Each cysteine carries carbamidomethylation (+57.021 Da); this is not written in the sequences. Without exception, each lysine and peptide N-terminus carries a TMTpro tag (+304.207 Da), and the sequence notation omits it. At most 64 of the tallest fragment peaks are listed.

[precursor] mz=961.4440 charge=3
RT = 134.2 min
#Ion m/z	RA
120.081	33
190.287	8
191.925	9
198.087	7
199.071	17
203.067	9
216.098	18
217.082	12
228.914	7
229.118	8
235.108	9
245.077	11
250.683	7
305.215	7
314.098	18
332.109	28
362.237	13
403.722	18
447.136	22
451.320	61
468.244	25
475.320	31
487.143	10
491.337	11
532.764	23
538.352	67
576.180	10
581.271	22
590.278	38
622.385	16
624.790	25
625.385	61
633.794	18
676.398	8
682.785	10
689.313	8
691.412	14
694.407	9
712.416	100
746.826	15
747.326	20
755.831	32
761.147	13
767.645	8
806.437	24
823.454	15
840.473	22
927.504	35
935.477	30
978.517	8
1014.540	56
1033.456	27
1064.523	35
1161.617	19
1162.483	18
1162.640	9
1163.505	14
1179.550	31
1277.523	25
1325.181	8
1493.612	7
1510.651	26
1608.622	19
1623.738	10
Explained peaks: y1 at 451.320; y2 at 538.352; y3 at 625.385; y4 at 712.416; y5 at 840.473; y6 at 927.504; y7 at 1014.540; y8 at 1161.617; b1 at 362.237; b2 at 475.320; b3 at 622.385; b6 at 1033.456; b7 at 1162.483; b8 at 1277.523; b10 at 1493.612; b11 at 1608.622; y4-H2O at 694.407; y5-NH3 at 823.454; b4-H3PO4 at 691.412; b5-H3PO4 at 806.437; b6-H3PO4 at 935.477; b7-H3PO4 at 1064.523; b8-H3PO4 at 1179.550; b11-H3PO4 at 1510.651; b12-H3PO4 at 1623.738; internal-SQ-H2O at 198.087; internal-SE-H2O at 199.071; internal-DS at 203.067; internal-SQ at 216.098; internal-SE at 217.082; internal-DL at 229.118; internal-FS at 235.108; internal-DE at 245.077; internal-EDS-H2O at 314.098; internal-EDS at 332.109; internal-DSED at 447.136; imm(F) at 120.081; tag ion at 305.215
Peptide matches: {"GLFS(ph)DEEDSEDLFSSQSSSK": "very strong"}
Chemical formula: C107[13C]14H187N24[15N]4O50P
Theoretical neutral mass: 2881.3040 Da
Bonds covered: 16 of 19
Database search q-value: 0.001
Organism: Mus musculus
Stretches of unproven order: S4-E6, S9-E10

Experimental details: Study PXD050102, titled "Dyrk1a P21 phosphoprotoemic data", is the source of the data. Origin (species): Mus musculus. Sample conditions: material: whole brain; time: postnatal day 21; extract: phosphopeptide immunoaffinity enrichment. Enzyme: trypsin. Fragmentation by HCD; spectra measured on Orbitrap Fusion.